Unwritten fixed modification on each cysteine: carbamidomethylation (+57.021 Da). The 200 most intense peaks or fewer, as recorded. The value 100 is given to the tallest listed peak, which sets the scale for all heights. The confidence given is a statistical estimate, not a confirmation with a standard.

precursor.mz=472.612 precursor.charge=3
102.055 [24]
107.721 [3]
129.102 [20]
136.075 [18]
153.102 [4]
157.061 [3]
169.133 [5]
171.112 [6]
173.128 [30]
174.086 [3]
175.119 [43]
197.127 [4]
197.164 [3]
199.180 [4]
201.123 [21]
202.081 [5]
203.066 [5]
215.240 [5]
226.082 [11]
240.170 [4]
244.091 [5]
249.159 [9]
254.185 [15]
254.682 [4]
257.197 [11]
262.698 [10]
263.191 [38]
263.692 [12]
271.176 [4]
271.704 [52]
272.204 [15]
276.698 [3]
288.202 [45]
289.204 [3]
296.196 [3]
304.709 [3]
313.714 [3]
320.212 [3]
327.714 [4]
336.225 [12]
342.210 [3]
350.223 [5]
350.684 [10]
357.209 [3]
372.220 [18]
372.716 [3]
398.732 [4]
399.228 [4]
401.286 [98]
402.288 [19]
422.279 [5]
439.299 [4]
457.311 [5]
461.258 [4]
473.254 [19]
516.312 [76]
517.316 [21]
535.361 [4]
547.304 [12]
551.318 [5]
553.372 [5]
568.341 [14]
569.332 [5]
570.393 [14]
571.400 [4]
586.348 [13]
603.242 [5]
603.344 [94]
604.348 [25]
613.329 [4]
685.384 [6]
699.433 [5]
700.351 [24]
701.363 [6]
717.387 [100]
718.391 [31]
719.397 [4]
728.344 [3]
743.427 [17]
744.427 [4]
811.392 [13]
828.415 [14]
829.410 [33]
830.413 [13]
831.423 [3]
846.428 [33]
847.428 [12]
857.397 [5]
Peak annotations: 175.119 y_1, 288.202 y_2, 401.286 y_3, 516.312 y_4, 603.344 y_5, 717.387 y_6, 846.428 y_7, 257.197 b_2, 129.102 b_2^2, 457.311 b_4, 570.393 b_5, 699.433 b_6, 350.223 b_6^2, 271.176 y_2-NH3, 350.684 y_6-NH3^2, 828.415 y_7-H2O, 829.410 y_7-NH3, 240.170 b_2-NH3, 439.299 b_4-H2O, 553.372 b_5-NH3, 276.698 b_5-H2O^2, 398.732 b_7-NH3^2, 173.128 int. LS-CO, 174.086 int. NS-CO, 201.123 int. LS, 202.081 int. NS, 203.066 int. SD, 226.082 int. EN-H2O, 244.091 int. EN, 102.055 immonium E, 289.204 y_2+i, 402.288 y_3+i, 517.316 y_4+i, 571.400 b_5+i, 604.348 y_5+i, 718.391 y_6+i, 719.397 y_6+2i, 830.413 y_7-NH3+i, 831.423 y_7-NH3+2i, 847.428 y_7+i
Proposed sequence: KKLSIENSDLLR (99%)
Formula: C61H110N18O20 | Observed mass: 1414.814 Da

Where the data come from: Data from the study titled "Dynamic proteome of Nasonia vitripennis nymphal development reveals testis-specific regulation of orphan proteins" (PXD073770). Sample source (organism): Nasonia vitripennis. Digestion enzyme: trypsin. Spectra were acquired on Q Exactive HF.